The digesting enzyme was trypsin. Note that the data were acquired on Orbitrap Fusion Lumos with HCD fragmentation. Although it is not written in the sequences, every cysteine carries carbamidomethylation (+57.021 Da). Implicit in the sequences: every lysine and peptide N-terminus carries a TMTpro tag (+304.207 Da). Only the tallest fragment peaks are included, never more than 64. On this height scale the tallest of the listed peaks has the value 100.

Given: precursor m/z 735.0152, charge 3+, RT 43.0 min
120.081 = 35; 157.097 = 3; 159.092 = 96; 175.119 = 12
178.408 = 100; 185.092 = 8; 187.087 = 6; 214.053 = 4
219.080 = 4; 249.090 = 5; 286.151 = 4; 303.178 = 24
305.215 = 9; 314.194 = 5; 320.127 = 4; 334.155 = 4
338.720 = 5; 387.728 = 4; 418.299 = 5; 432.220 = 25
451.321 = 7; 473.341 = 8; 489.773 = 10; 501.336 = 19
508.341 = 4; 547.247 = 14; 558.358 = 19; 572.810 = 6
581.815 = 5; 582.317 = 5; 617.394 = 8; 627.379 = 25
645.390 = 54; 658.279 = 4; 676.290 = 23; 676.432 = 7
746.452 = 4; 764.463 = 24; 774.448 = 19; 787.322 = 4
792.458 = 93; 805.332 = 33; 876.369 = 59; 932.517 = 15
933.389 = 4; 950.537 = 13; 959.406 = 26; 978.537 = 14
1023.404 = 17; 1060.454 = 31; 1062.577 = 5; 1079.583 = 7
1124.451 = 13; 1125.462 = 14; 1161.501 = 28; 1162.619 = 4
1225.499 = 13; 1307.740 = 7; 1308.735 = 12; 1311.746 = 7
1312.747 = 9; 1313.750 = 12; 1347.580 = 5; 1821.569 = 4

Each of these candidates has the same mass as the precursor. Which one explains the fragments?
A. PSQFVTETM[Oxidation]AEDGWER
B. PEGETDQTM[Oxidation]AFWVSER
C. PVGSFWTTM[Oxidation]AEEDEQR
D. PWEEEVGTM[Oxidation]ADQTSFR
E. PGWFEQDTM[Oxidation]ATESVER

Answer C: PVGSFWTTM[Oxidation]AEEDEQR.

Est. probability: 0.99
Matched peaks:
120.081	imm F
157.097	int VG
159.092	imm W
175.119	y1
219.080	int M[Oxidation]A
249.090	int TM[Oxidation]
286.151	y2-NH3
303.178	y2
305.215	tag ion
320.127	int TM[Oxidation]A
334.155	int FW
432.220	y3
473.341	a2
501.336	b2
547.247	y4
558.358	b3
617.394	a4
627.379	b4-H2O
645.390	b4
658.279	y5-H2O
676.290	y5
764.463	a5
774.448	b5-H2O
787.322	y6-H2O
792.458	b5
805.332	y6
876.369	y7
950.537	a6
959.406	y8-CH4SO
978.537	b6
1023.404	y8
1060.454	y9-CH4SO
1079.583	b7
1124.451	y9
1125.462	y9 isotope
1161.501	y10-CH4SO
1162.619	b8-H2O
1225.499	y10
1347.580	y11-CH4SO